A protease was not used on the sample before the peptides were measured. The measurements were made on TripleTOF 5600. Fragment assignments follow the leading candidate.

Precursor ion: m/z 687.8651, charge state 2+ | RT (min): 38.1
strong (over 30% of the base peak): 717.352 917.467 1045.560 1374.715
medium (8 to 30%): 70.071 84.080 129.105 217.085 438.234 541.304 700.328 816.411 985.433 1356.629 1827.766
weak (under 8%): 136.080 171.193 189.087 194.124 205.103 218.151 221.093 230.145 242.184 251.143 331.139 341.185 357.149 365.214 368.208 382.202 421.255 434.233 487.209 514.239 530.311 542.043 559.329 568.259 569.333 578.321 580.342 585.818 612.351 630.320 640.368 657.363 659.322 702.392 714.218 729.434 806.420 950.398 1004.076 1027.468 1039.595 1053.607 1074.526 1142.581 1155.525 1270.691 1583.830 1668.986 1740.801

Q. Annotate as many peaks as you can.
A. y(5) at 717.352; y(6) +V at 816.411; y(7) +T at 917.467; y(8) +K at 1045.560; b(2) +SE at 217.085; b(9) at 1039.595; b(10)++ +M at 585.818; y(5)-NH3 at 700.328; b(5)-H2O at 541.304; b(6)-H2O at 640.368; a(2) at 189.087; precursor at 1374.715; K-NH3 immonium at 84.080

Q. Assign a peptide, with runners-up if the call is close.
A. SELKTVPQRMW - 99%

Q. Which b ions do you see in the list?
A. b2, b9 and b10.

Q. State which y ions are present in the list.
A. y5, y6, y7 and y8.

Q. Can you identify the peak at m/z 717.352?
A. At m/z 717.352 the ion is y(5), which denotes the last 5 residues (PQRMW), charge 1+.

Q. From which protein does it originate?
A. Bifunctional apoptosis regulator (BFAR, Q9NZS9), residues 384 to 394.